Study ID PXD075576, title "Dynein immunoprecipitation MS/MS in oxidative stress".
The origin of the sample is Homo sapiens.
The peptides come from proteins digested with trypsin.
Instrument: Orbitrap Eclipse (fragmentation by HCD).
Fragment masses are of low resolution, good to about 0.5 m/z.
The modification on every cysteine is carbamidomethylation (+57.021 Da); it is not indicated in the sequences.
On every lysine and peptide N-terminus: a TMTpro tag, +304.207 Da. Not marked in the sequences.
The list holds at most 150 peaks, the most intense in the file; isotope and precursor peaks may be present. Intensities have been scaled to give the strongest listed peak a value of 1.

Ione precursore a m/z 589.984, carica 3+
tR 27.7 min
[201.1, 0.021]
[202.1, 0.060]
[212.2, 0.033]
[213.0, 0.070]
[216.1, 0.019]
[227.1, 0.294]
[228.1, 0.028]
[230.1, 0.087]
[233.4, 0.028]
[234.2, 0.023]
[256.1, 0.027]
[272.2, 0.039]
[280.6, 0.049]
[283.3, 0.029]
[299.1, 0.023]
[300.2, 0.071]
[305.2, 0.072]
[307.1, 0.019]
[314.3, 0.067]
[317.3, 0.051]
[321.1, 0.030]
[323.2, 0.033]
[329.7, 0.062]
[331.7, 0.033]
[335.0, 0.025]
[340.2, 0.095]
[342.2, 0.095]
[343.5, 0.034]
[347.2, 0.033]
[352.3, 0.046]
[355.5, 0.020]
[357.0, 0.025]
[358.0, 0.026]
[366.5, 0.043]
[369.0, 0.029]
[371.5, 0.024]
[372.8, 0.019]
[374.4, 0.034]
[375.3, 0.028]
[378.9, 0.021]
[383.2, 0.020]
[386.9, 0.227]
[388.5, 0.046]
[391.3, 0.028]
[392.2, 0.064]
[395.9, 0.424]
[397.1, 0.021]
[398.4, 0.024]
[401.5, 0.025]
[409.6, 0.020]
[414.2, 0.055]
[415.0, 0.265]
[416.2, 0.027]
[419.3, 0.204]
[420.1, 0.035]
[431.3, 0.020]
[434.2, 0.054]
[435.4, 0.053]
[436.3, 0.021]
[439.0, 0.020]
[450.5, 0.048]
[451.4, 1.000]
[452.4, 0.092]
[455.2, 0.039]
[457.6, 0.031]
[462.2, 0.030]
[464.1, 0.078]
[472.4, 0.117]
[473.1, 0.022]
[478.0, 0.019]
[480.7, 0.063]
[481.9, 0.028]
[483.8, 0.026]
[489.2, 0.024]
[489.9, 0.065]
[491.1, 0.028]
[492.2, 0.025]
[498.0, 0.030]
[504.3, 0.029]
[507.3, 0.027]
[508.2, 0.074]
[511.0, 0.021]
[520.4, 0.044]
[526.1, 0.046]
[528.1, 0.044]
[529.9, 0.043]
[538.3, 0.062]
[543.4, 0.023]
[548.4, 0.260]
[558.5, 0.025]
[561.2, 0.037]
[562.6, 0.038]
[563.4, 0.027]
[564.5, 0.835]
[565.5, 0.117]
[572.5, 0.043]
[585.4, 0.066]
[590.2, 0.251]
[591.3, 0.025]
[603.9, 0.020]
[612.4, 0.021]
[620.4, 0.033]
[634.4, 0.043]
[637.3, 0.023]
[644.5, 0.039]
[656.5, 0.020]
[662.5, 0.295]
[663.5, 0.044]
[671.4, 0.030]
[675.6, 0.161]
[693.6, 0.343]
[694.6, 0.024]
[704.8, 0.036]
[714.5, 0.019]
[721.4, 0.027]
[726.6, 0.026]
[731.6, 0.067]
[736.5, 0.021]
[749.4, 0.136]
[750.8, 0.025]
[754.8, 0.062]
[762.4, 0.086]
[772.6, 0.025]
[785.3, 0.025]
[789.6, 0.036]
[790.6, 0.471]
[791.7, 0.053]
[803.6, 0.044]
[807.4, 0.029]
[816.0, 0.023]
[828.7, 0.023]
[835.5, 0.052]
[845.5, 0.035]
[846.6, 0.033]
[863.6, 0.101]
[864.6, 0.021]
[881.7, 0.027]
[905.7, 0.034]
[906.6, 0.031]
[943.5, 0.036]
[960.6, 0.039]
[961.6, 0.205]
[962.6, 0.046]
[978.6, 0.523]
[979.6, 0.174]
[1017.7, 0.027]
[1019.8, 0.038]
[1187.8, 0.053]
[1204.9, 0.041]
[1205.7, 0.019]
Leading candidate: NENSNDPELK 0.99
Theoretical neutral mass: 1766.9296 Da | Share of listed intensity explained: 48% | Bonds covered: 9 of 9 | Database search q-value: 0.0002 | Precursor neutral mass: 1766.930 Da | Order not fixed by the main ion series: none
Peak annotations:
- y1, 451.4
- y2, 564.5
- b6, 978.6
- y4, 790.6
- y4^2+, 395.9
- y3, 693.6
- b3, 662.5
- b2, 548.4
- b1, 419.3
- b6 M+1, 979.6
- y9^2+, 675.6
- b4, 749.4
- y2 M+1, 565.5
- b5, 863.6
- y1 M+1, 452.4
- y4 M+1, 791.7
- b3 M+1, 663.5
- a2, 520.4
- y5, 905.7
- a1, 391.3
- y3 M+1, 694.6
- b5 M+1, 864.6